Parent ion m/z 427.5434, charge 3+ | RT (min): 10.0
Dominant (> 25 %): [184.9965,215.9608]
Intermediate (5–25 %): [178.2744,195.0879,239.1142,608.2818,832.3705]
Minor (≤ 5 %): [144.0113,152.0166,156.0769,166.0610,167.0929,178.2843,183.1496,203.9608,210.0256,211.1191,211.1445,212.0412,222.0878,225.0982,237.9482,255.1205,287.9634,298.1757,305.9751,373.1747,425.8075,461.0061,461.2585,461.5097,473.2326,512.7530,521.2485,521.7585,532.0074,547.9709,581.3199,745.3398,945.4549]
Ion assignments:
y4+: 521.2485
y5+ +S: 608.2818
y6+ +H: 745.3398
y6++: 373.1747
y7+ +S: 832.3705
y8+ +L: 945.4549
y8++: 473.2326
y9++ +P: 521.7585
b2+ +TH: 239.1142
y9-H2O++: 512.7530
a2+: 211.1191
Putative peptide: THPLSHSSMQR
P(correct): 99%
Could also be: nothing close
Mods: none; Share of listed intensity explained: 16%; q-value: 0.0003; Protein match: Protein Jade-3 (JADE3, Q92613); Residues: 813-823

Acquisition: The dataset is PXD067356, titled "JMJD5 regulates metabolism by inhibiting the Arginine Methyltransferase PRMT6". Species listed for the study: Homo sapiens and Mus musculus. Conditions of this sample: genotype: JMJD5 wild type. The digest was prepared with trypsin. Fragmentation: HCD; instrument: Orbitrap Fusion Lumos.